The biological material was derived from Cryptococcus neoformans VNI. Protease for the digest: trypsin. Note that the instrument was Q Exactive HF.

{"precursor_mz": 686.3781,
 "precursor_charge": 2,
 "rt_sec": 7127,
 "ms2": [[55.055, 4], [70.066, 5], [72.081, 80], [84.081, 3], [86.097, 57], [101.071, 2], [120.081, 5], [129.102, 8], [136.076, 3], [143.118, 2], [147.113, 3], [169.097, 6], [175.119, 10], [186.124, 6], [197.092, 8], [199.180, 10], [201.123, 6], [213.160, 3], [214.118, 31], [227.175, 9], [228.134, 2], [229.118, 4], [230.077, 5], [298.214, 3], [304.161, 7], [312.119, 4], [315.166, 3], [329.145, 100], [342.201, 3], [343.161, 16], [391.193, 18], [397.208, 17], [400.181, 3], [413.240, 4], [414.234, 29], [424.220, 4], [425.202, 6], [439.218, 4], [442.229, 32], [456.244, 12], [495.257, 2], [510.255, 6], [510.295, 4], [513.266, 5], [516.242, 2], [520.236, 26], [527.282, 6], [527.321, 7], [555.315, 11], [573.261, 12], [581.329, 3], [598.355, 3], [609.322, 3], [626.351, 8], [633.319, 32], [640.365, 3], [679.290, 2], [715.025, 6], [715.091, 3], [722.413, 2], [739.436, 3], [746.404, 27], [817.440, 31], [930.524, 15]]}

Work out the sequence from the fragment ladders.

The 2+ precursor at m/z 686.3781 corresponds to a neutral mass of 1370.742 Da.

The y ions, taken from the C-terminus, build up from water plus a proton (19.018):
y1 175.119: +156.101 = R
y2 304.161: +129.042 = E
y3 391.193: +87.032 = S
y4 520.236: +129.043 = E
y5 633.319: +113.083 = L/I
y6 746.404: +113.085 = L/I
y7 817.440: +71.036 = A
y8 930.524: +113.084 = L/I
End of the y ladder to MH+: 441.22 = residues not identified by this step

Series: b; read from: N-terminus; start: a proton (1.007):
b2 214.118: +213.111 = possibly G + R, or N + V (order not shown)
b3 329.145: +115.027 = D
b4 442.229: +113.084 = L/I
b5 555.315: +113.086 = L/I
b6 626.351: +71.036 = A
b7 739.436: +113.085 = L/I

These singly charged ions give only part of the sequence: [gap 213.111]DLLALLESER. I and L are not distinguished.

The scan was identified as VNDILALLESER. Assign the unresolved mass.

VN accounts for the 213.111 gap (calc. 213.111).
The whole peptide comes to 1370.741 Da, against 1370.742 measured.

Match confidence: 99%
What each peak is: 329.145 -> b3; 72.081 -> imm V; 86.097 -> imm L/I; 633.319 -> y5; 442.229 -> b4; 214.118 -> b2; 817.440 -> y7; 414.234 -> a4; 746.404 -> y6; 520.236 -> y4; 391.193 -> y3; 343.161 -> NDI internal; 930.524 -> y8; 456.244 -> NDIL internal; 555.315 -> b5; 199.180 -> IL-28 internal; 175.119 -> y1; 227.175 -> IL internal; 626.351 -> b6; 197.092 -> b2-17; 304.161 -> y2; 527.321 -> a5; 425.202 -> b4-17; 201.123 -> DI-28 internal; 186.124 -> a2; 230.077 -> ND internal; 229.118 -> DI internal; 312.119 -> b3-17; 424.220 -> b4-18; 413.240 -> DILA internal; 342.201 -> DIL internal; 609.322 -> b6-17; 739.436 -> b7; 598.355 -> a6; 298.214 -> ILA internal; 722.413 -> b7-17